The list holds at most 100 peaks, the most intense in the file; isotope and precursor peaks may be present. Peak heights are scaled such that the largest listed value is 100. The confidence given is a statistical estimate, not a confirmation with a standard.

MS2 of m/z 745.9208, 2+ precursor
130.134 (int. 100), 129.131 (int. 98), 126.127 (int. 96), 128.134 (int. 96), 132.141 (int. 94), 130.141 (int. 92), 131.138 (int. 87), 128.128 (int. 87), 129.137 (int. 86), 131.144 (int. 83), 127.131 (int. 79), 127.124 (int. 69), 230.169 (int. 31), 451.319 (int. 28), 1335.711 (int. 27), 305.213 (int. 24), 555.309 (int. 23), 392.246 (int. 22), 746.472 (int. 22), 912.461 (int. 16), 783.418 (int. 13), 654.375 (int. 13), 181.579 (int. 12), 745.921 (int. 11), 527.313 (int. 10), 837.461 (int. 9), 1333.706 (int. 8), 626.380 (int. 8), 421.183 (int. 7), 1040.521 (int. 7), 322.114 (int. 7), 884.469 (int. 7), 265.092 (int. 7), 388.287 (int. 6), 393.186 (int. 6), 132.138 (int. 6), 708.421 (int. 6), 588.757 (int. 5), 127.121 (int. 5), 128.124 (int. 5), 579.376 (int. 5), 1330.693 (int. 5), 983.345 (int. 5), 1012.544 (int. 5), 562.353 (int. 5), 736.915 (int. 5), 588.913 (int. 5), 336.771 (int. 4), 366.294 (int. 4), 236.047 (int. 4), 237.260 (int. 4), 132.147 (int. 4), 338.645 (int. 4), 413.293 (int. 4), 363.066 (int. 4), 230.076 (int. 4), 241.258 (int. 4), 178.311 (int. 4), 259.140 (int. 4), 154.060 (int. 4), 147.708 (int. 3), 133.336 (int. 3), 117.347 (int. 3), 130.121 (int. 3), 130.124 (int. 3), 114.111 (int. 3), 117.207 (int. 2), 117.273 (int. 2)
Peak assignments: 451.319: y1; 579.376: y2; 708.421: y3; 837.461: y4; 392.246: b1; 555.309: b2; 654.375: b3; 783.418: b4; 912.461: b5; 1040.521: b6; 562.353: y2-NH3; 527.313: a2; 626.380: a3; 884.469: a5; 736.915: precursor-H2O 2+; 745.921: precursor 2+; 305.213: whole tag; 126.127: reporter; 127.121: reporter; 127.124: reporter; 127.131: reporter; 128.124: reporter; 128.128: reporter; 128.134: reporter; 129.131: reporter; 129.137: reporter; 130.134: reporter; 130.141: reporter; 131.138: reporter; 131.144: reporter; 132.138: reporter; 132.141: reporter; 132.147: reporter
Leading candidate: (+304.21)-SYVEEQK(+304.21), 99%
Modified residues: a TMTpro tag on the N-terminus and a TMTpro tag on K7
Molecular formula: C54[13C]14H109N11[15N]4O21
Precursor mass error: -0.2 ppm
Cleavages seen: 6 of 6
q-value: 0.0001
Source protein: Protein KRI1 homolog (Kri1, Q8VDQ9)
Location: 158-164
Organism: Mus musculus
Observed mass: 1489.827 Da

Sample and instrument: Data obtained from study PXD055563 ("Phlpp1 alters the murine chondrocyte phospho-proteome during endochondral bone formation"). Sample: Mus musculus. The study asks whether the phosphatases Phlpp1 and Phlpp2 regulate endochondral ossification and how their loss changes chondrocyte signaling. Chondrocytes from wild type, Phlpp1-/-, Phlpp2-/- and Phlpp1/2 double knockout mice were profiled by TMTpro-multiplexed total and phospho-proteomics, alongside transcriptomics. Conditions of this sample: material: chondrocytes; extract: total protein (unenriched); fraction: 10. Protease used: trypsin. Data acquired on Orbitrap Fusion Lumos.